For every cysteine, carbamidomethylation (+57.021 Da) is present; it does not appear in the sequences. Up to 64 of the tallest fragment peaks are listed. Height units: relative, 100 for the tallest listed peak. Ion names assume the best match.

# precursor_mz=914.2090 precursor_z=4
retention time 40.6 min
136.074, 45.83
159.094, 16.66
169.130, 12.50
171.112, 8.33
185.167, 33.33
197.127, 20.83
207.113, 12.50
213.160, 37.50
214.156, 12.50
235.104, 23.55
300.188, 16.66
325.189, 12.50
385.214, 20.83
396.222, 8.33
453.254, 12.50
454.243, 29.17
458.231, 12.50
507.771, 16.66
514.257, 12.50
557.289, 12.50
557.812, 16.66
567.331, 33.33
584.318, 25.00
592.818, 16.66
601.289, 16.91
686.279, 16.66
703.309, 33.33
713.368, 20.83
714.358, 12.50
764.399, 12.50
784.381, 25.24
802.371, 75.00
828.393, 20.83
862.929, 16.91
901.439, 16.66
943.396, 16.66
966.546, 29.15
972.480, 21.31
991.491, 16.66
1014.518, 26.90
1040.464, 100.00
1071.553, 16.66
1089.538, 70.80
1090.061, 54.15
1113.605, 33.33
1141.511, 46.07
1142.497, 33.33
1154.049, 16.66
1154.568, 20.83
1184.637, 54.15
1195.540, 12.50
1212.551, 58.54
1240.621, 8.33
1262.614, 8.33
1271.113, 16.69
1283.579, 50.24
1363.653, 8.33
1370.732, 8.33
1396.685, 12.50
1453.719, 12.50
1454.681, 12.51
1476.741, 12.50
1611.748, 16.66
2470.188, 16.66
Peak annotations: Imm-Y (136.074), Imm-W (159.094), int. VA (171.112), a2 (185.167), int. PV (197.127), b2 (213.160), b3 (300.188), y3 (385.214), int. PVWA (454.243), y4 (514.257), int. PVWAI (567.331), b5 (601.289), y6 (713.368), b7 (802.371), y7 (828.393), y17++ (862.929), y8 (943.396), y19++ (991.491), b9 (1014.518), y9 (1040.464), y21++ (1089.538), b10 (1113.605), y10 (1141.511), y22++ (1154.049), b11 (1184.637), y11-NH3 (1195.540), y11 (1212.551), y24-NH3++ (1262.614), y24++ (1271.113), y12 (1283.579), y13 (1396.685), y14 (1453.719), b13 (1476.741), y16 (1611.748), y23 (2470.188)
Suggested sequence: IVSDWSNIVVAYEPVWAIGTGLAATPDDAQETHK - 0.99
PTMs: none; Calculated monoisotopic mass: 3652.8049 Da; Precursor mass error: +0.5 ppm; Intensity explained: 66%; Backbone bonds with an ion: 23 of 33; Precursor neutral mass: 3652.807 Da; Residues the ladder does not order: I1-V2, D4-W5, S6-N7, I8-V9, P14-V15, W16-A17, G19-T20, A29-Q30, T32-K34

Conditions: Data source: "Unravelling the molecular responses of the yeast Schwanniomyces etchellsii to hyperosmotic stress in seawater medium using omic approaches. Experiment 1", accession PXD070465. Recorded for this sample: organism: Schwanniomyces etchellsii; strain: CECT 11406; material: yeast cells. The peptides come from proteins digested with trypsin. Mass spectrometer used: TripleTOF 6600+.